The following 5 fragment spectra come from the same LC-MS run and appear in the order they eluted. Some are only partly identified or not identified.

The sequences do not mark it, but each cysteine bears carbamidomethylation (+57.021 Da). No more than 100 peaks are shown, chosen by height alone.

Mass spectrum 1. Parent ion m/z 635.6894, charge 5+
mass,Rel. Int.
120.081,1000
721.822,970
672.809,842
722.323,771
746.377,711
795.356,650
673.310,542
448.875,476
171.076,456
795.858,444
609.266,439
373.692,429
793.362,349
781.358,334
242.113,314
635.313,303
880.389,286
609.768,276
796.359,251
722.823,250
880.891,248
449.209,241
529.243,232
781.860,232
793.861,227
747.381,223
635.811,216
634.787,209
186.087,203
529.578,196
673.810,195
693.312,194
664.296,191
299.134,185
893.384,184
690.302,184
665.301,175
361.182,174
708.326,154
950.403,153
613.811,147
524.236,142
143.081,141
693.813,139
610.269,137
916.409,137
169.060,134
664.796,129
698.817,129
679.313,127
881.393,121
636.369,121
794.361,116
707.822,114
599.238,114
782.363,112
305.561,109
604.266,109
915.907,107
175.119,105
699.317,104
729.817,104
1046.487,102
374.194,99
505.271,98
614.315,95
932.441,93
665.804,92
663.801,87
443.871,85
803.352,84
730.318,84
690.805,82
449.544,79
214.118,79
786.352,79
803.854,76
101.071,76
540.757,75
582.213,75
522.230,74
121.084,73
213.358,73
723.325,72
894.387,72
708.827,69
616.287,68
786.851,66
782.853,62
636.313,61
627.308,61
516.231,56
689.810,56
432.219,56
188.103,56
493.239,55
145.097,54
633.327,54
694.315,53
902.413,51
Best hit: not identified

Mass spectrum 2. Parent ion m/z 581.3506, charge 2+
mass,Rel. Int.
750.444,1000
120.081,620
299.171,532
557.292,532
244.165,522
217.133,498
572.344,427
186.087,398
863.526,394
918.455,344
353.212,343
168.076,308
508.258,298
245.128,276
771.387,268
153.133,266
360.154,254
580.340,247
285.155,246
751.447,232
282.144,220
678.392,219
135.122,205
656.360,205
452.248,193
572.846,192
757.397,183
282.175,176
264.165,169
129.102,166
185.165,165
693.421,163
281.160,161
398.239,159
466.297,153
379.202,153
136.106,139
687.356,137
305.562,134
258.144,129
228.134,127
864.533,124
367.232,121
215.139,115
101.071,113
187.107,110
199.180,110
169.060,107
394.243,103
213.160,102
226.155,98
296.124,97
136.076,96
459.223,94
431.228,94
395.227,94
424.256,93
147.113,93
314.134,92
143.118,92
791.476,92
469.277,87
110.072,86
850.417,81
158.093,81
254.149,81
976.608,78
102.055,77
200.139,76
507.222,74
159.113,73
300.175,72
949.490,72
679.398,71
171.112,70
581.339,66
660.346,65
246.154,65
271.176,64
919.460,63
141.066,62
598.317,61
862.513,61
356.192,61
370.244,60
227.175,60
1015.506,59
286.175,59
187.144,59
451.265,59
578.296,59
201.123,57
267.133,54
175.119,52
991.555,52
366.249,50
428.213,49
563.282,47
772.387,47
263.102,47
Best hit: QGLLGINIAEK[Label:13C(6)]
Est. probability: 99%
Runners-up: none in contention
Share of listed intensity explained: 51%; Backbone bonds with an ion: 8 of 10; Source protein: Long-chain specific acyl-CoA dehydrogenase, mitochondrial (Acadl, P51174); Residues: 96-106; Protein's organism: Mus musculus
Interpreted peaks: y7 750.444, b3 299.171, p-H2O 2+ 572.344, b2 186.087, y8 863.526, y3 353.212, b2-H2O 168.076, y1 153.133, int GIN 285.155, y7 isotope 751.447, b3-NH3 282.144, b7-H2O 678.392, y1-H2O 135.122, b5-NH3 452.248, p-H2O 2+ isotope 572.846, y2 282.175, y2-H2O 264.165, y6 693.421, b3-H2O 281.160, int LGIN 398.239, y4 466.297, y1-NH3 136.106, int IN 228.134, y8 isotope 864.533, a1 101.071, int LL-CO 199.180, b2-NH3 169.060, b4-H2O 394.243, b4-NH3 395.227, int GL-CO 143.118, b8-H2O 791.476, b5 469.277, a2 158.093, y9 976.608, imm. E 102.055, int IN-CO 200.139, b3 isotope 300.175, b7-H2O isotope 679.398, int GL 171.112, a3 271.176, b9-H2O 862.513, int LL 227.175, b5-H2O 451.265, b10-H2O 991.555, int NIAE 428.213

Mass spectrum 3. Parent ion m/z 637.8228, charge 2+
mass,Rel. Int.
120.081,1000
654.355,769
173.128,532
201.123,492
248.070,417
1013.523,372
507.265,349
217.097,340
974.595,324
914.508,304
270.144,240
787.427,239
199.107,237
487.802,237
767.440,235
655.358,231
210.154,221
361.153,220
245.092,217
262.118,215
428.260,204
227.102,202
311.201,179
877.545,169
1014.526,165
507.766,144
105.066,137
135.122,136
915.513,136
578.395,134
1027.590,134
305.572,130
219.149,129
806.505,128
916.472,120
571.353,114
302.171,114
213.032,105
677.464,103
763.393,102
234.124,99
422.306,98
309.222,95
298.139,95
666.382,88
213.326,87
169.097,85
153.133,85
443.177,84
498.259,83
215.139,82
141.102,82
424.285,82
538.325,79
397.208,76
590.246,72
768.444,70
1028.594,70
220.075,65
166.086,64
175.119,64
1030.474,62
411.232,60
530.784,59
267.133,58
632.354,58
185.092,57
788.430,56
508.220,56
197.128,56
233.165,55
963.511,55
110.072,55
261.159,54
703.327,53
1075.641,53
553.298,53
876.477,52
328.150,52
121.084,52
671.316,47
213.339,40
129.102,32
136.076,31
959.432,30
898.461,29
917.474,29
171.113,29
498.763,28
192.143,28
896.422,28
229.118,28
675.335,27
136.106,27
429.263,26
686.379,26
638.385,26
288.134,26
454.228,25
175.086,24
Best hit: FNPETDFLTGK[Label:13C(6)]
Est. probability: 99%
Runners-up: none in contention
Share of listed intensity explained: 33%; Backbone bonds with an ion: 9 of 10; Source protein: Aconitate hydratase, mitochondrial (Aco2, Q99KI0); Residues: 507-517; Protein's organism: Mus musculus
Interpreted peaks: imm. F 120.081, y9 1013.523, y9 2+ 507.265, y7 787.427, y2 210.154, b2-NH3 245.092, b2 262.118, y3 311.201, y9 isotope 1014.526, y9 2+ isotope 507.766, y1-H2O 135.122, y8 916.472, y5 571.353, a2 234.124, y1 153.133, int PETD 443.177, y9-H2O 2+ 498.259, y4 424.285, int PETDF 590.246, y7 isotope 788.430, int PETDFL 703.327, int PET 328.150, imm. F isotope 121.084, y8-H2O 898.461, y8 isotope 917.474, y9-H2O 2+ isotope 498.763, y2-H2O 192.143, y1-NH3 136.106, y6 686.379

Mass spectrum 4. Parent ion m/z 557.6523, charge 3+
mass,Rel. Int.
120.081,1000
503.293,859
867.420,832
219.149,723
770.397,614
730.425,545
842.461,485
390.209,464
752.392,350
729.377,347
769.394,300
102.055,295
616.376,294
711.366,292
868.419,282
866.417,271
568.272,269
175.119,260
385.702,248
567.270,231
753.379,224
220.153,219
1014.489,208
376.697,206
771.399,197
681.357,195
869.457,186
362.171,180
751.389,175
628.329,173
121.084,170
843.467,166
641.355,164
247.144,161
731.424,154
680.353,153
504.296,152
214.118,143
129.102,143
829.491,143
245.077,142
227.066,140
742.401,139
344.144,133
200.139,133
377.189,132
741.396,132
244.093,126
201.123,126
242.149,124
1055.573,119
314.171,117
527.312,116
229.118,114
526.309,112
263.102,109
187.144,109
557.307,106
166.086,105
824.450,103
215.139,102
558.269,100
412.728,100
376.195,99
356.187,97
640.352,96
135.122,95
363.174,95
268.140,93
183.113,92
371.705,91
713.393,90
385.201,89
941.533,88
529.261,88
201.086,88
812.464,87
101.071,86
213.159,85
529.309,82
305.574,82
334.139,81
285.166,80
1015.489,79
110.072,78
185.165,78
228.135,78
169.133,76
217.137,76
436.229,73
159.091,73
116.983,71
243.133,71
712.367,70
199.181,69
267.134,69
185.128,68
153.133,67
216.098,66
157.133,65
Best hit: KGVDEVTIVNILTNR
Est. probability: 99%
Runners-up: none in contention
Share of listed intensity explained: 31%; Backbone bonds with an ion: 9 of 14; Source protein: Annexin A2 (Anxa2, P07356); Residues: 49-63; Protein's organism: Mus musculus
Interpreted peaks: y4 503.293, y6 730.425, b8 842.461, y3 390.209, b7 729.377, imm. E 102.055, y5 616.376, b7-H2O 711.366, y1 175.119, b6 628.329, b8 isotope 843.467, y6 isotope 731.424, y4 isotope 504.296, y7 829.491, int VDE 344.144, b10 1055.573, b8-H2O 824.450, b8-H2O 2+ 412.728, b7-H2O 2+ 356.187, y6-NH3 713.393, b9 941.533, b5 529.261, y7-NH3 812.464, b7-H2O isotope 712.367

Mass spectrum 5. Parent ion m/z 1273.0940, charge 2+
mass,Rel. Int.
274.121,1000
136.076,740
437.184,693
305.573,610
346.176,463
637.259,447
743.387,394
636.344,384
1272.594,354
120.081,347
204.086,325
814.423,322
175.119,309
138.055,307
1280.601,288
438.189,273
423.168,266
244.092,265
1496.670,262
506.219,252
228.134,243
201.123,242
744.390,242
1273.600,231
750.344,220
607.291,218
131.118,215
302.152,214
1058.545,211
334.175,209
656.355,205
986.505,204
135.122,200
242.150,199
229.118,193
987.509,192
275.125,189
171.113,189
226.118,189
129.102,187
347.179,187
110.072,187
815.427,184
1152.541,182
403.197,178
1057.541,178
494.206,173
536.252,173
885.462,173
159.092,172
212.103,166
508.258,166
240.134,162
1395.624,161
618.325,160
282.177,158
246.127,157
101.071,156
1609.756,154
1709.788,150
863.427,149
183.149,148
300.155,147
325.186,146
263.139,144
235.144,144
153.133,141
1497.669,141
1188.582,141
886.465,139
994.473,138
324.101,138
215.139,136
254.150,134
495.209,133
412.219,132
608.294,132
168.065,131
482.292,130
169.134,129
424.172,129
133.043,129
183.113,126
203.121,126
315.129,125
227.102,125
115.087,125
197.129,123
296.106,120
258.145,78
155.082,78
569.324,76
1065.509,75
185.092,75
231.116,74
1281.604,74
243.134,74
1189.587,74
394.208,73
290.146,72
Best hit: GTVTAANSSFLTDGASAMLIMSEDR
Est. probability: 99%
Runners-up: none in contention
Share of listed intensity explained: 18%; Backbone bonds with an ion: 14 of 24; Source protein: Trifunctional enzyme subunit beta, mitochondrial (Hadhb, Q99JY0); Residues: 302-326; Protein's organism: Mus musculus
Interpreted peaks: y5 637.259, imm. F 120.081, y1 175.119, y12 1280.601, y14 1496.670, y4 506.219, y6 750.344, y10 1152.541, b3-H2O 240.134, y13 1395.624, y15 1609.756, y7 863.427, y14 isotope 1497.669, y8 994.473, b5-H2O 412.219, b3 258.145, y9 1065.509, y12 isotope 1281.604, y2 290.146

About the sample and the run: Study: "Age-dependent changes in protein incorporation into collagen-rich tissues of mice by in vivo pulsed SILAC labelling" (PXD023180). Taxon: Mus musculus. Male mice were fed a heavy-lysine SILAC diet for 3-week pulses at different ages (weaning to 7 weeks, with or without a 3-week light chase; 12–15 weeks; 42–45 weeks). The study measured new protein incorporation into cartilage, bone, skin and plasma to follow proteome turnover during skeletal growth and ageing. Proteolysis: trypsin. Acquired with HCD fragmentation.